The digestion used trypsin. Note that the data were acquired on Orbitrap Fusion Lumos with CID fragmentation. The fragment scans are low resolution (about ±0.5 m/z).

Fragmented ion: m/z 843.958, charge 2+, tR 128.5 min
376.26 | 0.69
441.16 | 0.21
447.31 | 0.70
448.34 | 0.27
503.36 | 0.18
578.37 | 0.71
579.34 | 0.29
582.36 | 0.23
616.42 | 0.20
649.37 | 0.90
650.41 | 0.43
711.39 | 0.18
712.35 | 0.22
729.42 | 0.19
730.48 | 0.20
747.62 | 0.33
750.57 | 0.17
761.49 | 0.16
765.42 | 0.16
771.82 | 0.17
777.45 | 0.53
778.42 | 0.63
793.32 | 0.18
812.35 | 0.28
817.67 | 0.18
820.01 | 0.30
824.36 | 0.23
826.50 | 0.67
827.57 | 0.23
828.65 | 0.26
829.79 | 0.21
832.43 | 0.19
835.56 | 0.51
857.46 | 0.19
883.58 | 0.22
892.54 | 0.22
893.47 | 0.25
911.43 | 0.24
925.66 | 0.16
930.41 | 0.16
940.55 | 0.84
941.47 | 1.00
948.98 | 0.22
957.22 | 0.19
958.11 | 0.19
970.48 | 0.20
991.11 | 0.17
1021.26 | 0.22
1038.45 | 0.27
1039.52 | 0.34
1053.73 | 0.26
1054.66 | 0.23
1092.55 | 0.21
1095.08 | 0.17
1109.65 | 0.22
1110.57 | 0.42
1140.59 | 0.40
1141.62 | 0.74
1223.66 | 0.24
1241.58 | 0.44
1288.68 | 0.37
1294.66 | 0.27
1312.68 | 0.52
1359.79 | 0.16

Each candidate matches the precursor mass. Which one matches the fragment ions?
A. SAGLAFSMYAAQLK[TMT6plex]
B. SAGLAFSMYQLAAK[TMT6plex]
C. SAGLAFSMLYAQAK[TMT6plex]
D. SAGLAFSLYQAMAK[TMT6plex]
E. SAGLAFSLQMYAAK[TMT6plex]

D: SAGLAFSLYQAMAK[TMT6plex].

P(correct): 0.99
Peak annotations: y1 = 376.26 | y2 = 447.31 | y2 iso1 = 448.34 | y3 = 578.37 | y3 iso1 = 579.34 | y4 = 649.37 | y4 iso1 = 650.41 | b8-18 = 729.42 | y5 = 777.45 | b9-18 = 892.54 | y6 = 940.55 | b10 = 1038.45 | y7 = 1053.73 | b11-17 = 1092.55 | b11 = 1109.65 | y8 = 1140.59 | b12-17 = 1223.66 | b13-17 = 1294.66